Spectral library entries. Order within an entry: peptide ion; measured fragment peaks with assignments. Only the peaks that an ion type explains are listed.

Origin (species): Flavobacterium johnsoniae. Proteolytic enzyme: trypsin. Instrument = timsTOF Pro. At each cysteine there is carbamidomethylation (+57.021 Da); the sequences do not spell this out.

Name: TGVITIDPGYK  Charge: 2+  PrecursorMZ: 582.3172
230.146 = 4 "a3"
258.145 = 21 "b3"
318.146 = 4 "int PGY"
464.250 = 80 "y4"
494.282 = 4 "y9-H2O++"
562.259 = 4 "y5-NH3"
573.318 = 4 "parent-H2O++"
579.276 = 33 "y5"
585.354 = 3 "b6"
692.365 = 8 "y6"
793.408 = 100 "y7"
836.445 = 14 "b9-H2O"
906.490 = 51 "y8"
1005.576 = 3 "y9"
1062.602 = 5 "y10"
Confidence: 99%

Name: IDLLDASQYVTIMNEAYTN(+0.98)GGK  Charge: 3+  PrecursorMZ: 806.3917
229.115 = 17 "b2"
314.201 = 11 "a3"
342.198 = 34 "b3"
455.284 = 12 "b4"
477.222 = 45 "y5"
570.306 = 18 "b5"
640.289 = 96 "y6"
641.342 = 13 "b6"
699.824 = 15 "y13++"
711.331 = 43 "y7"
840.376 = 48 "y8"
856.446 = 13 "b8"
954.422 = 75 "y9"
1019.502 = 40 "b9"
1068.428 = 12 "y10-NH3"
1085.460 = 100 "y10"
1118.574 = 28 "b10"
1198.552 = 10 "y11"
1201.611 = 14 "b11-H2O"
1202.615 = 26 "b11-NH3"
1219.633 = 25 "b11"
1281.570 = 13 "y12-H2O"
Confidence: 95%

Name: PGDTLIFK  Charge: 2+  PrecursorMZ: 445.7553
270.103 = 25 "b3"
353.144 = 9 "b4-H2O"
387.184 = 27 "int GDTL"
407.270 = 8 "y3"
456.243 = 31 "a5"
466.225 = 16 "b5-H2O"
484.237 = 19 "b5"
520.348 = 7 "y4"
597.330 = 15 "b6"
621.389 = 12 "y5"
736.427 = 6 "y6"
793.444 = 100 "y7"
Confidence: 99%